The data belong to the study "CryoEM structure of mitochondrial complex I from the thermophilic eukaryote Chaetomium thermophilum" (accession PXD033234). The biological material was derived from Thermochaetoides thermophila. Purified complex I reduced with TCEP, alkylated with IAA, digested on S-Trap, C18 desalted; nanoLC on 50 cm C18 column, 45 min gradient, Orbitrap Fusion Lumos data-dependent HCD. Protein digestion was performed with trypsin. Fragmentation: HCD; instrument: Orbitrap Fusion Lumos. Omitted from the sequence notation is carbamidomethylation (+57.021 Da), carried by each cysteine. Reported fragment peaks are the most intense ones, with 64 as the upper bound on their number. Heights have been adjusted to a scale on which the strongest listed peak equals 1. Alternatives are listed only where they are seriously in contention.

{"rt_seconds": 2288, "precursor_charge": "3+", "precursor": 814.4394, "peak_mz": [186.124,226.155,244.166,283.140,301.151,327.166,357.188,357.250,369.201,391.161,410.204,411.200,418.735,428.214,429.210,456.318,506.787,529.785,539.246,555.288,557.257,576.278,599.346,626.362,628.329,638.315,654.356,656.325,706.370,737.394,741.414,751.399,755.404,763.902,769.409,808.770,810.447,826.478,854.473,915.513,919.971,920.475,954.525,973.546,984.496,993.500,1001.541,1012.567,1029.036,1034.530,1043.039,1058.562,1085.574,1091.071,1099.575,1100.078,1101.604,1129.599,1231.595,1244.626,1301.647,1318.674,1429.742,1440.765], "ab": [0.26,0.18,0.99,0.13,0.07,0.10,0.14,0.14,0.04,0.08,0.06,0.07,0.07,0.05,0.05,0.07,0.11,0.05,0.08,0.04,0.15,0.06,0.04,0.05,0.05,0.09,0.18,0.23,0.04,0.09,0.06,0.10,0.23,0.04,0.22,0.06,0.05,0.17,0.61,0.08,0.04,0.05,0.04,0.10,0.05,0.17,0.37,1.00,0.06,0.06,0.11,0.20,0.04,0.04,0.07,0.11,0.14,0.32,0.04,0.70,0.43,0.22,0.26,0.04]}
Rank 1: [+42.0106]-ASRPTVTVFGADGKPTGATEVLPK - very high
Mods: acetylation on the N-terminus; Share of listed intensity explained: 83%; Bonds covered: 15 of 23; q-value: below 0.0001; From protein: 60S ribosomal protein L4-like protein (CTHT_0061540, G0SFC3); Protein positions: 2-25; Precursor neutral mass: 2440.296 Da; Order taken from the database: A1-R3, P4-T5, T16-E20, P23-K24
Labelled peaks: {"y10": 1012.567, "y2": 244.166, "b12": 1244.626, "b8": 854.473, "b13": 1301.647, "b9": 1001.541, "b11": 1129.599, "b14": 1429.742, "internal GK": 186.124, "b7": 755.404, "b10": 1058.562, "b6": 654.356, "y2-H2O": 226.155, "a8": 826.478, "b20++": 993.500, "internal PTGATE": 557.257, "b3": 357.188, "a11": 1101.604, "y3": 357.250, "y10++": 506.787, "b22++ isotope": 1100.078, "b21++": 1043.039, "a9": 973.546, "internal PTGA": 327.166, "b7-H2O": 737.394, "y9": 915.513, "internal FGAD": 391.161, "internal DGK": 301.151, "b22++": 1099.575, "b8-H2O++": 418.735, "y4": 456.318, "parent-NH3+++": 808.770, "b21-NH3++": 1034.530, "internal PTGAT": 428.214, "b19-H2O++ isotope": 920.475, "a6": 626.362, "b10++": 529.785, "y12++": 599.346, "b7-H2O++": 369.201, "b15++": 763.902, "y15": 1440.765, "b22-NH3++": 1091.071, "b14-H2O++": 706.370, "b5": 555.288, "b19-H2O++": 919.971}